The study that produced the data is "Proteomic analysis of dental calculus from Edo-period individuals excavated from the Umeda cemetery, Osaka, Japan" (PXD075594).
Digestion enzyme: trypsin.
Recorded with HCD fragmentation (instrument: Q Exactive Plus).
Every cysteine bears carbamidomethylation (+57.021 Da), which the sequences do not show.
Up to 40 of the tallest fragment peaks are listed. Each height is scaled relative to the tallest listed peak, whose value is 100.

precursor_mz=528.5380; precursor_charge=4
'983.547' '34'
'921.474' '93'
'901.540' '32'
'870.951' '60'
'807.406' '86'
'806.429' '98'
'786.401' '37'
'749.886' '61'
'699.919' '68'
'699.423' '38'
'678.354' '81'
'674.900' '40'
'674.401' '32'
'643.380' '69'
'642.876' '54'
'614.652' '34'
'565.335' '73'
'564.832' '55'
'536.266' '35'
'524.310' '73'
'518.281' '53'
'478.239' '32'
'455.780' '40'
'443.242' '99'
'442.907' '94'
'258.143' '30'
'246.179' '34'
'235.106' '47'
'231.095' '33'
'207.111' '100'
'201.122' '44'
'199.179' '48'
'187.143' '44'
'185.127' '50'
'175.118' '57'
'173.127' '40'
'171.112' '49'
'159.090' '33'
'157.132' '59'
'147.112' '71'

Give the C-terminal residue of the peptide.
Residue: arginine (R).

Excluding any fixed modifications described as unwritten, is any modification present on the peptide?
The answer is yes: deamidation on Q13.

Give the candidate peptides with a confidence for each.
1) IGVTELVLRDAHQ(+0.98)SLMATR [0.98]

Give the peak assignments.
171.11 (b2); 175.12 (y1); 258.14 (internal GVT); 478.24 (y4); 614.65 (y16+++); 678.35 (y6); 749.89 (y13++); 806.43 (y14++); 870.95 (y15++); 921.47 (y16++)

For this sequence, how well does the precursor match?
Theoretical m/z 528.5374; mass error +1.1 ppm.